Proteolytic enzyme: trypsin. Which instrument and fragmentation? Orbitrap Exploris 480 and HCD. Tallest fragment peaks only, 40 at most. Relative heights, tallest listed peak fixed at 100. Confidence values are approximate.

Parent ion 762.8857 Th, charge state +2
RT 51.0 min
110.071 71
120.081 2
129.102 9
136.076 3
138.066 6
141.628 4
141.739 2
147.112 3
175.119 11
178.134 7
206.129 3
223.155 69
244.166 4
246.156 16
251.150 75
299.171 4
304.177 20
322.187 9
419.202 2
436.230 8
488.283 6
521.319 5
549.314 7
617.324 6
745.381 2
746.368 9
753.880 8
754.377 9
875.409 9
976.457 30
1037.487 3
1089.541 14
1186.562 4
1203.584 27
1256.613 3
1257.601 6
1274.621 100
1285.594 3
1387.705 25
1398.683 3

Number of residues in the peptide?
It has 13 residues.

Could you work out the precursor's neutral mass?
That works out to 1523.757 Da: (m/z − 1.00728) × 2.

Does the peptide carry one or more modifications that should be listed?
No, none to report.

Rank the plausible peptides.
1) HLANLTEEELEAR, 99%

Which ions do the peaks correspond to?
110.071  imm(H)
175.119  y1
223.155  a2
246.156  y2
251.150  b2
299.171  LAN internal
304.177  b3-H2O
322.187  b3
419.202  b4-NH3
436.230  b4
488.283  y4
521.319  a5
549.314  b5
617.324  y5
746.368  y6
753.880  parent-H2O²⁺
754.377  parent-NH3²⁺
875.409  y7
976.457  y8
1037.487  b9
1089.541  y9
1186.562  y10-NH3
1203.584  y10
1256.613  y11-H2O
1257.601  y11-NH3
1274.621  y11
1387.705  y12